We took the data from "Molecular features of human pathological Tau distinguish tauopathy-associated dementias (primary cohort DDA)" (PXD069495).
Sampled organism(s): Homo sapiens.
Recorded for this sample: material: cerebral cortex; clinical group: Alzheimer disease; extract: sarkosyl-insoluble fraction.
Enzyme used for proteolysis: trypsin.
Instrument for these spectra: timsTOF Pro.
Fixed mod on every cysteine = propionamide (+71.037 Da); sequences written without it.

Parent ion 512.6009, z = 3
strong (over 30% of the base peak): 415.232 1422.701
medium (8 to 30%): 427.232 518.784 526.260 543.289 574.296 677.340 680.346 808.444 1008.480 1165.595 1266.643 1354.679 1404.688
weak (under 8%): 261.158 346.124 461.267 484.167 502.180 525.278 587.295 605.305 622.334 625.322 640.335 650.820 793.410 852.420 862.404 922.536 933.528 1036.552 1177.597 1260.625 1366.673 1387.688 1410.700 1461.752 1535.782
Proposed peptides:
1. EQIEDLAKYVAEK (prob. 90%)
Formula: C68H110N16O24
Backbone bonds with an ion: 5 of 12
From protein: Armadillo repeat-containing protein 3 (ARMC3, Q5W041)
Organism: Homo sapiens
Observed mass: 1534.781 Da
Order taken from the database: E1-I3, A7-A11, E12-K13
Peak annotations:
461.27  y8(2+)
518.78  y9(2+)
574.30  y10-18(2+)
808.44  y7
1036.55  y9
1165.60  y10
1260.63  b11
1535.78  parent